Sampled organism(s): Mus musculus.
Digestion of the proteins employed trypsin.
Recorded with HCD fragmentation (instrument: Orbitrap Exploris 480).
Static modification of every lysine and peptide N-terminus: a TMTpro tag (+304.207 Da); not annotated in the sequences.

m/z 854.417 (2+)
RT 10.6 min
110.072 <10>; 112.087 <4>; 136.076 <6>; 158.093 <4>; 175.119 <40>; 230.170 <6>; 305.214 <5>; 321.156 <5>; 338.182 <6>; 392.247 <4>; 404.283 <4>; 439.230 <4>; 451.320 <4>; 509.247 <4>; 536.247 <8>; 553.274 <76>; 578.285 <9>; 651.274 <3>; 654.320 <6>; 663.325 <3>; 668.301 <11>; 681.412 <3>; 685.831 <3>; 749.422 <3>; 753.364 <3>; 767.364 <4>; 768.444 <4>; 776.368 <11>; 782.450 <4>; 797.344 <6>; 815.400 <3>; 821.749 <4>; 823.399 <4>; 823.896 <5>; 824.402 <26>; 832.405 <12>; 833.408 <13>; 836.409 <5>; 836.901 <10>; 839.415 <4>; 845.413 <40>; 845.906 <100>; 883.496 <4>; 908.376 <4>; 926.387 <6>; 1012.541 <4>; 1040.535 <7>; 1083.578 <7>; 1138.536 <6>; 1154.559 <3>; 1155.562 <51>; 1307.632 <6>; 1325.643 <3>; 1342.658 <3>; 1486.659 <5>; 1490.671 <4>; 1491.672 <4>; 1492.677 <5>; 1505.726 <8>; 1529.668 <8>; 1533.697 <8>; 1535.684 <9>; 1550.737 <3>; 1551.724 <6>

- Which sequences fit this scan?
  1) SSFREEDNTYR [99%]

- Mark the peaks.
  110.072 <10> ?; 112.087 <4> R-NH3 immonium; 136.076 <6> Y immonium; 158.093 <4> y1-NH3; 175.119 <40> y1; 230.170 <6> ?; 305.214 <5> whole tag; 321.156 <5> y2-NH3; 338.182 <6> y2; 392.247 <4> b1; 404.283 <4> ?; 439.230 <4> y3; 451.320 <4> ?; 509.247 <4> ?; 536.247 <8> y4-NH3; 553.274 <76> y4; 578.285 <9> b7²⁺; 651.274 <3> y5-NH3; 654.320 <6> ?; 663.325 <3> ?; 668.301 <11> y5; 681.412 <3> ?; 685.831 <3> b9²⁺; 749.422 <3> ?; 753.364 <3> ?; 767.364 <4> b10²⁺; 768.444 <4> ?; 776.368 <11> ?; 782.450 <4> b4; 797.344 <6> y6; 815.400 <3> ?; 821.749 <4> ?; 823.399 <4> ?; 823.896 <5> ?; 824.402 <26> ?; 832.405 <12> ?; 833.408 <13> ?; 836.409 <5> ?; 836.901 <10> ?; 839.415 <4> ?; 845.413 <40> precursor-H2O²⁺; 845.906 <100> precursor-NH3²⁺; 883.496 <4> ?; 908.376 <4> y7-H2O; 926.387 <6> y7; 1012.541 <4> a6; 1040.535 <7> b6; 1083.578 <7> ?; 1138.536 <6> b7-NH3; 1154.559 <3> ?; 1155.562 <51> b7; 1307.632 <6> ?; 1325.643 <3> ?; 1342.658 <3> ?; 1486.659 <5> ?; 1490.671 <4> ?; 1491.672 <4> ?; 1492.677 <5> ?; 1505.726 <8> ?; 1529.668 <8> ?; 1533.697 <8> ?; 1535.684 <9> ?; 1550.737 <3> ?; 1551.724 <6> ?